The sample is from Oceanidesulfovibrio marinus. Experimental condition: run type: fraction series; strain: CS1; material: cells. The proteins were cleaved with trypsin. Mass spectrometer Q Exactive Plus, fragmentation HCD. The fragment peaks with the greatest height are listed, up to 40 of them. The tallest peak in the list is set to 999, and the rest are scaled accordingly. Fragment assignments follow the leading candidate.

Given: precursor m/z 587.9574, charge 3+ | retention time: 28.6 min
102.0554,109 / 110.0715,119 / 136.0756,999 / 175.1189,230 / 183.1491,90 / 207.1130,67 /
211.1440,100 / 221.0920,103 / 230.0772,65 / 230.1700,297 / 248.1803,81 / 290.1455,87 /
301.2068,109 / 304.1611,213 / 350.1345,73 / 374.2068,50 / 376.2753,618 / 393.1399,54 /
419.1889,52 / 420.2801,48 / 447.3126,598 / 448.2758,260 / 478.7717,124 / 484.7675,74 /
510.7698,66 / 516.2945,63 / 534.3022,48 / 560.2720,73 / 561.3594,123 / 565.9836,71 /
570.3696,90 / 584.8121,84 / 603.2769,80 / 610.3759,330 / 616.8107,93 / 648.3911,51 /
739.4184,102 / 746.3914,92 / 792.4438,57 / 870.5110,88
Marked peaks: y1 +K[+229.1629] at 376.2753, y2 +A at 447.3126, y3 +Y at 610.3759, y4 +E at 739.4184, b2 +YG at 221.0920, b3 +E at 350.1345, b5 +PL at 560.2720, y5-H2O at 792.4438, PL-CO internal at 183.1491, PL internal at 211.1440, ND internal at 230.0772, PLY internal at 374.2068, YND internal at 393.1399, PLYND internal at 603.2769, E immonium at 102.0554, Y immonium at 136.0756, intact tag at 230.1700
Possible sequences:
- YGEPLYNDAEYAK[+229.1629] (0.99)
Theoretical neutral mass: 1760.8460 Da
Matched intensity: 62%
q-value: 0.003
Residues the ladder does not order: Y1-G2, P4-L5, Y6-A9